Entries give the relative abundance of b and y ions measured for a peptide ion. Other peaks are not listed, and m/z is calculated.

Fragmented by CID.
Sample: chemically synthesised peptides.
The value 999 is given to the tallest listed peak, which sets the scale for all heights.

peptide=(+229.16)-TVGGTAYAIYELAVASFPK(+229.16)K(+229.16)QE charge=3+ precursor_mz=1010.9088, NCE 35
BEGIN PEAKS
1944.03;10 <b17>
1805.06;10 <y12>
1796.96;20 <b16>
1709.93;50 <b15>
1676.01;30 <y11>
1638.89;80 <b14>
1562.93;120 <y10>
1539.83;110 <b13>
1491.89;220 <y9>
1468.79;50 <b12>
1392.83;629 <y8>
1378.30;20 <b20++>
1355.70;180 <b11>
1350.75;140 <y21++>
1321.79;679 <y7>
1301.22;90 <y20++>
1272.71;40 <y19++>
1234.76;589 <y6>
1226.66;130 <b10>
1199.67;50 <b19++>
1193.67;40 <y17++>
1158.16;90 <y16++>
1087.69;999 <y5>
1076.62;90 <y15++>
1063.60;759 <b9>
1041.11;40 <y14++>
990.63;130 <y4>
984.56;80 <y13++>
950.51;749 <b8>
903.03;50 <y12++>
879.48;260 <b7>
838.51;130 <y11++>
781.97;150 <y10++>
746.45;200 <y9++>
716.41;380 <b6>
696.92;140 <y8++>
661.40;260 <y7++>
645.38;90 <b5>
633.38;80 <y3>
617.88;170 <y6++>
544.33;170 <b4>
487.31;40 <b3>
430.29;40 <b2>
331.22;40 <b1>
END PEAKS

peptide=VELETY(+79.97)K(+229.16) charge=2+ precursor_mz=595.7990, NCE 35
BEGIN PEAKS
962.48;110 <y5>
849.40;110 <y4>
815.32;80 <b6>
720.35;619 <y3>
619.31;260 <y2>
572.29;100 <b5>
546.26;200 <y6++>
481.74;999 <y5++>
471.24;190 <b4>
425.20;80 <y4++>
376.28;220 <y1>
342.20;150 <b3>
229.12;200 <b2>
END PEAKS

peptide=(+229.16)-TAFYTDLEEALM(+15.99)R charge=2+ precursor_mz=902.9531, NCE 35
BEGIN PEAKS
1630.79;50 <b12>
1483.75;50 <b11>
1474.69;50 <y12>
1403.65;100 <y11>
1370.67;100 <b10>
1299.63;250 <b9>
1256.58;150 <y10>
1170.59;300 <b8>
1093.52;100 <y9>
1041.55;100 <b7>
992.47;50 <y8>
928.46;999 <b6>
877.44;549 <y7>
813.43;500 <b5>
764.36;50 <y6>
712.39;200 <b4>
635.32;100 <y5>
549.32;300 <b3>
506.28;150 <y4>
402.26;200 <b2>
331.22;100 <b1>
END PEAKS

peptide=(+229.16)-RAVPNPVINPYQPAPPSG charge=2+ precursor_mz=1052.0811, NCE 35
BEGIN PEAKS
1746.99;789 <b14>
1717.89;12 <y17>
1578.90;851 <b12>
1547.79;185 <y15>
1450.84;173 <b11>
1336.69;99 <y13>
1287.77;62 <b10>
1190.72;592 <b9>
1140.57;37 <y11>
1076.68;530 <b8>
1027.48;345 <y10>
1014.57;617 <b17++>
971.05;99 <b16++>
963.59;296 <b7>
922.52;284 <b15++>
913.44;234 <y9>
874.00;999 <b14++>
864.53;148 <b6>
838.48;123 <b13++>
816.39;74 <y8>
789.95;728 <b12++>
767.47;345 <b5>
653.43;123 <b4>
644.39;74 <b10++>
595.86;136 <b9++>
556.38;222 <b3>
525.27;259 <y6>
457.31;49 <b2>
428.21;25 <y5>
386.27;74 <b1>
357.18;666 <y4>
END PEAKS

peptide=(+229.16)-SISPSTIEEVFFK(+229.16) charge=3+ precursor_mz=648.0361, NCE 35
BEGIN PEAKS
1173.62;79 <b9>
1140.65;16 <y7>
1044.58;32 <b8>
915.53;111 <b7>
898.52;32 <y5>
813.45;32 <y12++>
802.45;111 <b6>
769.48;79 <y4>
756.91;32 <y11++>
701.40;32 <b5>
670.41;777 <y3>
621.35;238 <y8++>
614.37;63 <b4>
570.83;48 <y7++>
523.34;999 <y2>
517.32;111 <b3>
514.29;48 <y6++>
449.77;95 <y5++>
430.29;63 <b2>
385.24;16 <y4++>
376.28;793 <y1>
END PEAKS

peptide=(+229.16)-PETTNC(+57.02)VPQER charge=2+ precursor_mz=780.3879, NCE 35
BEGIN PEAKS
1385.66;330 <b10>
1256.61;60 <b9>
1233.55;70 <y10>
1128.56;10 <b8>
1104.51;500 <y9>
1031.50;999 <b7>
1003.46;440 <y8>
932.43;569 <b6>
902.41;190 <y7>
788.37;80 <y6>
658.36;100 <b4>
628.34;130 <y5>
557.31;120 <b3>
529.27;639 <y4>
456.27;370 <b2>
451.71;20 <y7++>
432.22;10 <y3>
327.22;20 <b1>
304.16;20 <y2>
END PEAKS

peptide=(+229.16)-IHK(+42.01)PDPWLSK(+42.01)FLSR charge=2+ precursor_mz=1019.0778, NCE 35
BEGIN PEAKS
1694.90;60 <y13>
1662.92;10 <b11>
1557.84;50 <y12>
1387.74;360 <y11>
1290.68;20 <y10>
1258.71;20 <b8>
1175.66;999 <y9>
1145.63;20 <b7>
892.53;30 <y7>
888.51;20 <b12++>
862.50;529 <b5>
847.95;40 <y13++>
831.96;20 <b11++>
779.44;40 <y6>
758.43;10 <b10++>
692.41;10 <y5>
673.38;20 <b9++>
650.42;240 <b3>
645.85;10 <y10++>
588.33;30 <y9++>
480.31;80 <b2>
343.25;50 <b1>
END PEAKS

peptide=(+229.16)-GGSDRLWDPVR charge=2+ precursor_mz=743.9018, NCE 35
BEGIN PEAKS
1312.68;30 <b10>
1116.56;999 <b8>
1001.54;10 <b7>
941.53;60 <y7>
785.43;20 <y6>
702.37;10 <b5>
672.35;10 <y5>
656.85;10 <b10++>
558.79;50 <b8++>
546.27;100 <b4>
371.24;619 <y3>
END PEAKS

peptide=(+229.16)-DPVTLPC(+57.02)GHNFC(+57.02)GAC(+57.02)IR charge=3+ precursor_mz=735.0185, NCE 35
BEGIN PEAKS
1448.60;185 <y12>
1351.55;74 <y11>
1191.51;111 <y10>
1134.49;74 <y9>
1069.55;259 <b8>
1014.97;296 <b16++>
1012.53;222 <b7>
997.43;777 <y8>
958.43;185 <b15++>
929.93;629 <y16++>
883.39;740 <y7>
881.40;37 <y15++>
878.41;222 <b14++>
852.50;111 <b6>
842.89;74 <b13++>
831.87;111 <y14++>
814.38;148 <b12++>
781.34;222 <y13++>
755.45;925 <b5>
724.80;999 <y12++>
676.28;222 <y11++>
660.83;703 <b10++>
642.37;481 <b4>
603.81;407 <b9++>
596.26;111 <y10++>
576.29;259 <y5>
567.75;222 <y9++>
541.32;185 <b3>
519.27;74 <y4>
499.22;37 <y8++>
448.23;74 <y3>
442.25;74 <b2>
345.20;629 <b1>
288.20;37 <y2>
END PEAKS